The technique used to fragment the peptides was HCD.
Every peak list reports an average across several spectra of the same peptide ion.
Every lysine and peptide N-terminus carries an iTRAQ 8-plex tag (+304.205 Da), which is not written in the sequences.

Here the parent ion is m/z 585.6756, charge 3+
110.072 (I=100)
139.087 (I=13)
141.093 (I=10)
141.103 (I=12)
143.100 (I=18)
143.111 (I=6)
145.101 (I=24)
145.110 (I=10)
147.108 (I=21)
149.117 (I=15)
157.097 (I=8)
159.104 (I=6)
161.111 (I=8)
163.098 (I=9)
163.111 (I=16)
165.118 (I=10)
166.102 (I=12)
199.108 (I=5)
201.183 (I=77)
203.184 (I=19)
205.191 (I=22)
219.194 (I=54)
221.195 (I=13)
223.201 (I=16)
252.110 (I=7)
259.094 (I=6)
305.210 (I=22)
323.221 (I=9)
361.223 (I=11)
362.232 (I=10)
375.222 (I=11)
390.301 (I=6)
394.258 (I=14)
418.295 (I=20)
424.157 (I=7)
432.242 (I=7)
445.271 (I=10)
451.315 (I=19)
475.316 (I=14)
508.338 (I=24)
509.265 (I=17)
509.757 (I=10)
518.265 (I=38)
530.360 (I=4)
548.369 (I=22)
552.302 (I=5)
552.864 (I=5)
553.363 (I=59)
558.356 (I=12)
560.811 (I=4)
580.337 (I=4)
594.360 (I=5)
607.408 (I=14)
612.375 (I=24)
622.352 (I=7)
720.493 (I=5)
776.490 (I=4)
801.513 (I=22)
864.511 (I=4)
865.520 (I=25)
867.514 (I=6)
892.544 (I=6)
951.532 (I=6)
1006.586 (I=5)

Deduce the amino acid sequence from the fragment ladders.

From precursor m/z 585.6756 and charge 3+, the neutral mass comes to 1754.005 Da.

For the y series, read from the C-terminus and start from water plus a proton (19.018):
y1 451.315: +432.297 = K(+304.21)
y2 508.338: +57.023 = G
y3 607.408: +99.070 = V
y4 720.493: +113.085 = L/I
y6 892.544: +172.051 = perhaps D + G (order unknown)
y7 1006.586: +114.042 = N
The whole peptide (MH+) lies 748.43 above the last y ion, matching a stretch of undetermined residues

The b ions, taken from the N-terminus, build up from a proton (1.007):
b1 418.295: +417.288 = L/I with the terminal +304.21
b2 475.316: +57.021 = G
b3 612.375: +137.059 = H

b 612.375 plus y 1006.586 differs from the neutral mass plus two protons by 137.06 = H

That gives LGHHN{172.051}LVGK; these steps do not settle the rest. Any L could be I.

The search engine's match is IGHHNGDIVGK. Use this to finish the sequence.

172.051: GD, 172.048 by calculation
Its calculated mass is 1754.005 Da, and the precursor gives 1754.005.

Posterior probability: 0.99
Matched peaks: 110.072 (H immonium), 305.210 (tag ion), 375.222 (b4^2), 390.301 (a1), 418.295 (b1), 424.157 (internal-HNGD), 432.242 (b5^2), 451.315 (y1), 475.316 (b2), 508.338 (y2), 509.265 (b7-H2O^2), 509.757 (b7-NH3^2), 518.265 (b7^2), 594.360 (b3-H2O), 607.408 (y3), 612.375 (b3), 720.493 (y4), 892.544 (y6), 1006.586 (y7)